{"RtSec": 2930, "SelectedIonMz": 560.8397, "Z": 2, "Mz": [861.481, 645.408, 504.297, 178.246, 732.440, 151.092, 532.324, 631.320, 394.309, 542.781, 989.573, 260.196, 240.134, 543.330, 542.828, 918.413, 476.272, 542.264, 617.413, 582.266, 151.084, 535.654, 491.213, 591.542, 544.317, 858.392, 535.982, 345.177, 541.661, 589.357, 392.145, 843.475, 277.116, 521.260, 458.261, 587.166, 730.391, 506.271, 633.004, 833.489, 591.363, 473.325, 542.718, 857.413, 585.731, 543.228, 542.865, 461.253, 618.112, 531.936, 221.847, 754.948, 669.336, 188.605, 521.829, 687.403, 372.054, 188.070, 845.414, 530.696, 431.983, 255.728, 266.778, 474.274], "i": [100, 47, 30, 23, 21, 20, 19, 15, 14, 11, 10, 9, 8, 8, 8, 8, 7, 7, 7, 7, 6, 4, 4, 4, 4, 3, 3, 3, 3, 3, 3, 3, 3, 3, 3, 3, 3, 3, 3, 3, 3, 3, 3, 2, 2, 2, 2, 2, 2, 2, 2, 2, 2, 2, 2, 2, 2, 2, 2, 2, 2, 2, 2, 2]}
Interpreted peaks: [(260.196, "y2 +KL"), (476.272, "y4 +SE"), (589.357, "y5 +I"), (532.324, "b4"), (645.408, "b5 +I"), (732.440, "b6 +S"), (861.481, "b7 +E"), (989.573, "b8 +K"), (458.261, "y4-H2O"), (474.274, "y8-NH3^2"), (843.475, "b7-H2O"), (617.413, "a5"), (833.489, "a7"), (345.177, "int SEK")]
Sequence: RYLVISEKL
Certainty: 0.99
Monoisotopic mass: 1119.6652 Da | Error: -0.3 ppm | Share of listed intensity explained: 48% | Taxon: Homo sapiens

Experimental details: Species of origin: Homo sapiens. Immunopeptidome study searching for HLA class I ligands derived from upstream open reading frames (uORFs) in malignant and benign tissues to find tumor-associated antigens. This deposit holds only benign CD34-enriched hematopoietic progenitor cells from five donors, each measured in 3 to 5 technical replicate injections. These are peptides measured without any protease digest. The fragments were produced by CID.